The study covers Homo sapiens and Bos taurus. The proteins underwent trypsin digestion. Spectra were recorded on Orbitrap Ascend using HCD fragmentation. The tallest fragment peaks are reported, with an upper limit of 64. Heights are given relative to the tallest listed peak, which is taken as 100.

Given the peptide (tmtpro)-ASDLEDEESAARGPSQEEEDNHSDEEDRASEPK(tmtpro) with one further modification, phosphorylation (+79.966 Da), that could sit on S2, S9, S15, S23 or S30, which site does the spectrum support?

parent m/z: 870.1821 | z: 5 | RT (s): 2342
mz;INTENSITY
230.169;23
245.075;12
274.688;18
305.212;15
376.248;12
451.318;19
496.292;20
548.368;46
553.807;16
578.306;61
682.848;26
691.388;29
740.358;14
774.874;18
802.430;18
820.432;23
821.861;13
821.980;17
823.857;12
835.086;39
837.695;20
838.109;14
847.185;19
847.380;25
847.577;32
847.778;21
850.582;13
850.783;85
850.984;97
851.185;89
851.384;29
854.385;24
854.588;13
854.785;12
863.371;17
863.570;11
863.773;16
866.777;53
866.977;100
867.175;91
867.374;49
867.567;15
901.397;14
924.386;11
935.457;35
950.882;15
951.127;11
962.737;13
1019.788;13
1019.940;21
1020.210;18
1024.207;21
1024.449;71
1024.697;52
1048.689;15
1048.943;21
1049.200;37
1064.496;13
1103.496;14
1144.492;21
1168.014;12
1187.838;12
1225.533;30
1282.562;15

Localization to S23 is in line with y6++ at 496.292, y7++ at 553.807 and y9++ at 682.848; localization to S30 is not. Agreement with b18++ at 1103.496, b20++ at 1225.533 and b21++ at 1282.562 is found for S23 but not for S15. Agreement with b18++ at 1103.496, b20++ at 1225.533 and b21++ at 1282.562 is found for S23 but not for S9. S23 is the modified position, so the peptide reads (tmtpro)-ASDLEDEESAARGPSQEEEDNHS(ph)DEEDRASEPK(tmtpro).

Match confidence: very likely, 95%
Explained peaks:
| m/z | ion |
|---|---|
| 274.688 | y2++ |
| 305.212 | whole tag |
| 376.248 | b1 |
| 451.318 | y1 |
| 496.292 | y6++ |
| 548.368 | y2 |
| 553.807 | y7++ |
| 578.306 | b3 |
| 682.848 | y9++ |
| 691.388 | b4 |
| 740.358 | y10++ |
| 774.874 | y11-H3PO4++ |
| 820.432 | b5 |
| 823.857 | y11++ |
| 850.582 | p-H3PO4^5 |
| 866.777 | p-NH3^5 |
| 866.977 | p-NH3^5 13C |
| 867.175 | p-NH3^5 13C2 |
| 867.374 | p-NH3^5 13C3 |
| 935.457 | b6 |
| 1064.496 | b7 |
| 1103.496 | b18++ |
| 1168.014 | b19++ |
| 1225.533 | b20++ |
| 1282.562 | b21++ |